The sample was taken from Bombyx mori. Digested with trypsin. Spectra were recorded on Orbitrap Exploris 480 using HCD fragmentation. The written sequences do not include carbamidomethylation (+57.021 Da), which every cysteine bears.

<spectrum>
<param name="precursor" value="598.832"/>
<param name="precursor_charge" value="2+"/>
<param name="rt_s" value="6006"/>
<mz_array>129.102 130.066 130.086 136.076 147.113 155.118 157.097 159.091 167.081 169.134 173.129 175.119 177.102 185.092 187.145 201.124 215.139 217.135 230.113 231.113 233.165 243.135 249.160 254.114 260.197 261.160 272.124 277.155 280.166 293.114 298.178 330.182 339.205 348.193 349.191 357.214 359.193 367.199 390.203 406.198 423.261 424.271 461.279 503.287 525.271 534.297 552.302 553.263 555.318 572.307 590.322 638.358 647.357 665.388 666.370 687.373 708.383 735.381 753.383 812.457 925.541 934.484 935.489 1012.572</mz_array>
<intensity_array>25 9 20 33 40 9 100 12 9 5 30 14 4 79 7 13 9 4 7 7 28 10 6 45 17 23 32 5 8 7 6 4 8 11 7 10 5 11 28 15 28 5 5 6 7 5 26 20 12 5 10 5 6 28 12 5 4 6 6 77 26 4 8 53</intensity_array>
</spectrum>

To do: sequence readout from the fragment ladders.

Taking the precursor at m/z 598.832 with its charge of 2+, we get a neutral mass of 1195.649 Da.

y series, read from the C-terminus, starting from water plus a proton (19.018):
y1 147.113: +128.095 = K
y2 260.197: +113.084 = L/I
y3 423.261: +163.064 = Y
y4 552.302: +129.041 = E
y5 665.388: +113.086 = L/I
y6 812.457: +147.069 = F
y7 925.541: +113.084 = L/I
y8 1012.572: +87.031 = S
MH+ - last y ion: 184.08 = perhaps P + S (order unknown)

With a proton (1.007) as the starting point, the b ladder from the N-terminus reads:
b2 185.092: +184.085 = perhaps P + S (order unknown)
b3 272.124: +87.032 = S

That gives [gap 184.085]SLFLEYLK; these steps do not settle the rest. Mass does not tell L from I, so L stands for either.

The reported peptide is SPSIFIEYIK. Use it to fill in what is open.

184.085 = SP (calculated 184.085)
Calculated mass 1195.649 Da; observed 1195.649 Da.

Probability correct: 99%
Peak annotations:
  147.11 y1
  260.20 y2
  423.26 y3
  552.30 y4
  665.39 y5
  812.46 y6
  925.54 y7
  1012.57 y8
  555.32 y9^2
  185.09 b2
  272.12 b3
  129.10 y1-H2O
  130.09 y1-NH3
  534.30 y4-H2O
  167.08 b2-H2O
  254.11 b3-H2O
  367.20 b4-H2O
  157.10 a2
  590.32 precursor-NH3^2
  173.13 SI-CO internal
  201.12 SI internal
  215.14 IE-CO internal
  233.17 IF-CO internal
  243.14 IE internal
  249.16 YI-CO internal
  261.16 IF internal
  277.16 YI internal
  280.17 PSI-H2O internal
  293.11 EY internal
  298.18 PSI internal
  330.18 SIF-H2O internal
  348.19 SIF internal
  390.20 FIE internal
  406.20 IEY internal
  461.28 SIFI internal
  503.29 IFIE internal
  553.26 FIEY internal
  687.37 PSIFIE internal
  136.08 immonium Y